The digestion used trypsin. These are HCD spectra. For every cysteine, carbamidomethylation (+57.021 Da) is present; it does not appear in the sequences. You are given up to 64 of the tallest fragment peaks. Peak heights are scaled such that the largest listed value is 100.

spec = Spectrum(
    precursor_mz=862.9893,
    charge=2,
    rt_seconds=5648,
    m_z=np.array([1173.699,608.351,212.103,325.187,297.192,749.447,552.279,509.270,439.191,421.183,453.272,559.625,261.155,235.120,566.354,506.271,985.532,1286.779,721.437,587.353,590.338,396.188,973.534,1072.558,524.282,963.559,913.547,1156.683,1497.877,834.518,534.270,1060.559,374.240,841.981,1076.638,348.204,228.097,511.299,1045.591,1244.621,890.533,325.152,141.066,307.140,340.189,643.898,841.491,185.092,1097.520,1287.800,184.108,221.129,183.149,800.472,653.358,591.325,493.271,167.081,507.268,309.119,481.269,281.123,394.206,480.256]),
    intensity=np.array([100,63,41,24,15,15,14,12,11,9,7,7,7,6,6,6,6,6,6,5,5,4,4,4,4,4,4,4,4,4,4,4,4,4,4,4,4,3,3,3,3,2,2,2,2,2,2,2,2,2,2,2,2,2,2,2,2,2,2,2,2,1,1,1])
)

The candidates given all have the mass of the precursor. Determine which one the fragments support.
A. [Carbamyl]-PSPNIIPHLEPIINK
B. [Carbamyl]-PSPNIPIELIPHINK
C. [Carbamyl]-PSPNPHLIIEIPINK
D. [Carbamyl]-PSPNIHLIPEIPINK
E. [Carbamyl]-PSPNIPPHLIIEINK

Best fit: B

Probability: 0.99
Peak annotations: y2 +NK at 261.155, y3 +I at 374.240, y4 +H at 511.299, y5 +P at 608.351, y6 +I at 721.437, y7 +L at 834.518, y8 +E at 963.559, y9 +I at 1076.638, y10 +P at 1173.699, y10 2+ at 587.353, y11 +I at 1286.779, y11 2+ at 643.898, y13 +PN at 1497.877, y13 2+ at 749.447, b1 +[Carbamyl]-P at 141.066, b2 +S at 228.097, b3 +P at 325.152, b4 +N at 439.191, b5 +I at 552.279, y5-NH3 at 591.325, y10-NH3 at 1156.683, b3-H2O at 307.140, b4-H2O at 421.183, b5-H2O at 534.270, a5 at 524.282, int SP-H2O at 167.081, int PN-CO at 184.108, int SP at 185.092, int PN at 212.103, int PH at 235.120, int PNI at 325.187, int PIE at 340.189, int IPH at 348.204, int IPIE at 453.272, int PIELI at 566.354